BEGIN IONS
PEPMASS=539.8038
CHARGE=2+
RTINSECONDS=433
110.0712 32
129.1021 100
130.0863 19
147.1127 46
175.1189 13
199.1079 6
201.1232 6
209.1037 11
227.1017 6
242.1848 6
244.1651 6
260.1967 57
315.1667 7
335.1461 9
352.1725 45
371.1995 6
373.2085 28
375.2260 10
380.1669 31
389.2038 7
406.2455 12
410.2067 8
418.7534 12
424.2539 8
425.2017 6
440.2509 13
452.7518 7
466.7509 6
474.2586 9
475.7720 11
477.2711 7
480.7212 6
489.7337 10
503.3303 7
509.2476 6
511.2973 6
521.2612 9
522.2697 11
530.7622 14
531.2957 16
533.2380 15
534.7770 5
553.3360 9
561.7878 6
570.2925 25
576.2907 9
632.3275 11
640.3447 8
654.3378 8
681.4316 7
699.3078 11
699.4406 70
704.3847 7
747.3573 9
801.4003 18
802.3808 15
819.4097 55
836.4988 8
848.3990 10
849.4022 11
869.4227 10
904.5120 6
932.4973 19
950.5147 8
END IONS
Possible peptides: {"GANHPVKDLK": "99%"}
Modified residues: none; Monoisotopic mass: 1077.5931 Da; Precursor error: -0.0 ppm; Bonds covered: 8 of 9; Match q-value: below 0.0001; Species: Akkermansia muciniphila; Order not shown by the fragments: P5-V6
Fragment matches: 129.10 = y1-H2O; 699.44 = y6; 260.20 = y2; 819.41 = b8; 147.11 = y1; 352.17 = a4; 110.07 = immonium H; 380.17 = b4; 130.09 = y1-NH3; 932.50 = b9; 801.40 = b8-H2O; 531.30 = p-NH3++; 802.38 = b8-NH3; 440.25 = int. PVKD; 418.75 = y7++; 475.77 = y8++; 375.23 = y3; 553.34 = int. PVKDL; 576.29 = b6; 410.21 = b8++; 836.50 = y7; 681.43 = y6-H2O; 704.38 = b7; 466.75 = b9++; 242.18 = y2-H2O; 511.30 = y9++

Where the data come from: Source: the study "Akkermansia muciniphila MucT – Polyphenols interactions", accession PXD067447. Sample origin: Akkermansia muciniphila ATCC BAA-835. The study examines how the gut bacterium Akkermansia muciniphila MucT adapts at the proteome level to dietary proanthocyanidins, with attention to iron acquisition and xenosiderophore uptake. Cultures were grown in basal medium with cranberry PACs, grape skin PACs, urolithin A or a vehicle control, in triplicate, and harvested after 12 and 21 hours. Conditions of this sample: strain: MucT (ATCC BAA-835); material: cells; medium: basal medium; treatment: vehicle control; time: 12 h. The protease used was trypsin. Instrument used: Orbitrap Exploris 480. Fragmentation used: HCD.